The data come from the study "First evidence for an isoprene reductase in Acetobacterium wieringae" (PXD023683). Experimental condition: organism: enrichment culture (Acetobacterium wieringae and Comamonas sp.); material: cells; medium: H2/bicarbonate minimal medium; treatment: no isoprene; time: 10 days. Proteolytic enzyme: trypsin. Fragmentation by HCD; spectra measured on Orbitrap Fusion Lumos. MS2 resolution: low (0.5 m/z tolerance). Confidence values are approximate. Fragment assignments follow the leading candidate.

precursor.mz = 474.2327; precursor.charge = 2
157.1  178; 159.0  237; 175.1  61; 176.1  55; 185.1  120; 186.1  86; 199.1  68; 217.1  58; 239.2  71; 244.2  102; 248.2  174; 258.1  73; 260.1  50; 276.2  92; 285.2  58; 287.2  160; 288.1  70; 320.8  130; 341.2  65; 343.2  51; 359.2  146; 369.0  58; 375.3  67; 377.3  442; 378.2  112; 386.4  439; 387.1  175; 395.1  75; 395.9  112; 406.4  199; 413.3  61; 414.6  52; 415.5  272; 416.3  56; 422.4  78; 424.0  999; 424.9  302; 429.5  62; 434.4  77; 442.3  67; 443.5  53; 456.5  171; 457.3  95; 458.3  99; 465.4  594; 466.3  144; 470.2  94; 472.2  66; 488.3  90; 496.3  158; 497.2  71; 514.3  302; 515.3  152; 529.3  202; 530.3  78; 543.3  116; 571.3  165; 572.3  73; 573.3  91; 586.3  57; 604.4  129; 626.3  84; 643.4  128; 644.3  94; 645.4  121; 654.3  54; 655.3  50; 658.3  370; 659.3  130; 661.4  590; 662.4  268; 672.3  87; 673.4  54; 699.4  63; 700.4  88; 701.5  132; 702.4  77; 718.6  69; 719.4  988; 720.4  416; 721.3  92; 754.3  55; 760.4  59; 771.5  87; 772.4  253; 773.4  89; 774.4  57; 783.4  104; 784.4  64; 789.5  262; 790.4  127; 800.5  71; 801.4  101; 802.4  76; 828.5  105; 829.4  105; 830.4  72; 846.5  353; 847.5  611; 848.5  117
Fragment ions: y7++ 424.0 | precursor-H2O++ 465.4 | y5 661.4 | y3 377.3 | y7 846.5 | y4 514.3 | y5 iso1 662.4 | y6 789.5 | y6-NH3 772.4 | b2 159.0 | b5 571.3 | b3 287.2 | y4-H2O 496.3 | y3-H2O 359.2 | y5-H2O 643.4 | y6 iso1 790.4 | y3 iso1 378.2 | y7-NH3 829.4 | y7-H2O 828.5 | b7-H2O 783.4 | b7 801.4 | y2 276.2 | y6-NH3 iso1 773.4 | b6 672.3 | b4 434.4 | b5 iso1 572.3 | y7-NH3 iso1 830.4 | b6-H2O 654.3
Sequence: TGQFHTEK
Certainty: high, 99%
Molecular formula: C41H62N12O14
Calculated mass: 946.4508 Da
Intensity explained: 40%
Bonds covered: 7 of 7